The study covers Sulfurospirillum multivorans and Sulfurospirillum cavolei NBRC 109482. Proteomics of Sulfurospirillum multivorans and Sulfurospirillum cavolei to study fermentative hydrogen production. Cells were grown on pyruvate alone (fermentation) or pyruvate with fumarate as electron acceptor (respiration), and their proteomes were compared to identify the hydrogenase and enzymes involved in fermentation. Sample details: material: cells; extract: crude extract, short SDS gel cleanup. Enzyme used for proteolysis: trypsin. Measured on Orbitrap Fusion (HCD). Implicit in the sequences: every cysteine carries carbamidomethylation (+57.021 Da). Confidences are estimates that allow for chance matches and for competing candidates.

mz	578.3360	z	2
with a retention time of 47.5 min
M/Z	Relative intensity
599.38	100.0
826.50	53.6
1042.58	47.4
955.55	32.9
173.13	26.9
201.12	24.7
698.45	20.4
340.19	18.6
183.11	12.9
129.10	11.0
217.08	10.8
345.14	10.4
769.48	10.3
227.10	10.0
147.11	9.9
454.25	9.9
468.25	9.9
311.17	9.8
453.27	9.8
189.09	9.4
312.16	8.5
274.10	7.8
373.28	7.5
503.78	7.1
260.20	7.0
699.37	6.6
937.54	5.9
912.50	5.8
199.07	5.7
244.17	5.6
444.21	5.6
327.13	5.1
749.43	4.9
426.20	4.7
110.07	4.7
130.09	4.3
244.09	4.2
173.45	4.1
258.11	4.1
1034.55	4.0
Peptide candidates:
1. ISEGAVPEILK (confident, 99%)
Modifications: none
Calculated mass: 1154.6547 Da
Explained intensity: 84%
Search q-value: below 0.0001
Protein match: Chaperone protein ClpB (clpA, A0AA86DYQ5)
Observed mass: 1154.657 Da
Order not shown by the fragments: P7-E8
Labelled peaks:
y1-H2O 129.10
y1-NH3 130.09
y1 147.11
a2 173.13
b2-H2O 183.11
internal SE-CO 189.09
internal SE-H2O 199.07
b2 201.12
internal SE 217.08
internal PE 227.10
internal EGA 258.11
y2 260.20
internal SEG 274.10
b3-H2O 312.16
internal PEI 340.19
internal SEGA 345.14
y3 373.28
internal PEIL 453.27
y5 599.38
y6 698.45
y7 769.48
y8 826.50
y9-H2O 937.54
y9 955.55
y10 1042.58